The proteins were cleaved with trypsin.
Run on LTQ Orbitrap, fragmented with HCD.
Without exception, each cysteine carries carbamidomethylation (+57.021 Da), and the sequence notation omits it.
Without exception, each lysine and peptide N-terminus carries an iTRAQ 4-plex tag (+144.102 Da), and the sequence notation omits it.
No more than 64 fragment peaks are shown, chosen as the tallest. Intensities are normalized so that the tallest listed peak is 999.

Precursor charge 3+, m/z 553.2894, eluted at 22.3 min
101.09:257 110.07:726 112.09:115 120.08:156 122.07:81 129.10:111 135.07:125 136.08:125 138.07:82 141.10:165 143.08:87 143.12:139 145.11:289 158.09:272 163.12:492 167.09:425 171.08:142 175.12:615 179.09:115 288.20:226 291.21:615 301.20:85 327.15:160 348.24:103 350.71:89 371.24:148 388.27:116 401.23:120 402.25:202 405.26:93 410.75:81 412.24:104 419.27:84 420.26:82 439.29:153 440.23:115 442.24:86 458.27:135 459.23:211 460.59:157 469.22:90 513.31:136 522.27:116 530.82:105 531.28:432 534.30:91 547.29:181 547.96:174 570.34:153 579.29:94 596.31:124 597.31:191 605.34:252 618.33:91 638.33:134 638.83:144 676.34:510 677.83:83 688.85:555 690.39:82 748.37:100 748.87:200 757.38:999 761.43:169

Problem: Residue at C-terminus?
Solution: Arginine [R].

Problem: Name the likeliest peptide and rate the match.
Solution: HTVDQTRPGAFER
Chance of being right: 0.99

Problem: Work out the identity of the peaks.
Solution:
- 110.07: imm H
- 175.12: y1
- 688.85: y12++
- 676.34: y6
- 531.28: y9++
- 145.11: whole tag
- 158.09: y1-NH3
- 597.31: b4
- 120.08: imm F
- 638.83: y11++ iso1
- 638.33: y11++
- 522.27: y4
- 112.09: imm R-NH3
- 579.29: y5

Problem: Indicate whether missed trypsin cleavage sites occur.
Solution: Zero.

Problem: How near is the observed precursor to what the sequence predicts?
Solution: We calculate m/z 553.2891, so the error is +0.6 ppm.

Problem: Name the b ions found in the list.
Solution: b4.